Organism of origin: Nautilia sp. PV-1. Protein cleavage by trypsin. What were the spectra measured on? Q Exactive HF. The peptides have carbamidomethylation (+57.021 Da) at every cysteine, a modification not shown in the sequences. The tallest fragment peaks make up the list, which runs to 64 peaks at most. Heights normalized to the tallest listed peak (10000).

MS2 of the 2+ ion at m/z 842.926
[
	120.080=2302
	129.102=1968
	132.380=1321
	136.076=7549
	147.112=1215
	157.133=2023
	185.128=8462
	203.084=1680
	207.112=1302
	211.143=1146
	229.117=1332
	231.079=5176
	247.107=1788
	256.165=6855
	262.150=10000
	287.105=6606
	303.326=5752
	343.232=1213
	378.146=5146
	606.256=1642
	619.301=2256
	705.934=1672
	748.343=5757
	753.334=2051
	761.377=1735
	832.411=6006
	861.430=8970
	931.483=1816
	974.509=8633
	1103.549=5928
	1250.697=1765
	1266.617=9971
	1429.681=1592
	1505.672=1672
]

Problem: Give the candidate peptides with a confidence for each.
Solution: IAAYYEILEEIDSR
P(correct): 0.99
Next best: n/a

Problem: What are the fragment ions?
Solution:
imm. Y	136.08
a2	157.13
b2	185.13
internal ID	229.12
b3	256.17
y2	262.15
y5	619.30
y6	748.34
y7	861.43
y8	974.51
y9	1103.55
y10	1266.62
y11	1429.68

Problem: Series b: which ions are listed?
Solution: b2 and b3.

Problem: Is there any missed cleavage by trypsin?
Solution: No missed sites.

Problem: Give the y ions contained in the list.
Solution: y2, y5, y6, y7, y8, y9, y10 and y11.

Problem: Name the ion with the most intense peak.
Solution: It is y2 at m/z 262.150: the last 2 residues (SR), charge 1+.